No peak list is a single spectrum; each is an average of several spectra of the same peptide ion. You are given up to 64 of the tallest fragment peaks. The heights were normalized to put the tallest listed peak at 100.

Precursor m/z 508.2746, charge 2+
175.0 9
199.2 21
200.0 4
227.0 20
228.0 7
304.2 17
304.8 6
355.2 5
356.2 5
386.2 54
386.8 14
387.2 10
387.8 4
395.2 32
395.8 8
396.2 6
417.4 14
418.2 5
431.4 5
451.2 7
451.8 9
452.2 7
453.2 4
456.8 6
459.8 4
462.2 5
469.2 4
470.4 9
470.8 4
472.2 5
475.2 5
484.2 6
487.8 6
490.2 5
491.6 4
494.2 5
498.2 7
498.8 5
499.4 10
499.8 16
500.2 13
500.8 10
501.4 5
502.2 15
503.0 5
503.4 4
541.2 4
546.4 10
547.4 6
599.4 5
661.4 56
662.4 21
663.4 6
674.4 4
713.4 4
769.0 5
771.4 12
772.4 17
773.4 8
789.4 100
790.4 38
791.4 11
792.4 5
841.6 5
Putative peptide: LLQDEIER - 99%
Modifications: none; Molecular formula: C43H74N12O16; Matched intensity: 64%; Backbone bonds with an ion: 7 of 7; Order not shown by the fragments: none
Assigned peaks: y1 = 175.0; y2 = 304.2; y3 = 417.4; y4 = 546.4; y5 = 661.4; y6 = 789.4; y6^2+ = 395.2; y7^2+ = 451.8; b2 = 227.0; b3 = 355.2; b4 = 470.4; b5 = 599.4; b7 = 841.6; y6-H2O = 771.4; y6-NH3 = 772.4; y6-H2O^2+ = 386.2; a2 = 199.2; p-H2O^2+ = 499.4; y3 isotope = 418.2; y5 isotope = 662.4; y6-NH3 isotope = 773.4; y6 isotope = 790.4

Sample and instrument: organism=Danio rerio. MS/MS fragmentation: CID. Fragment m/z values are accurate only to about 0.5.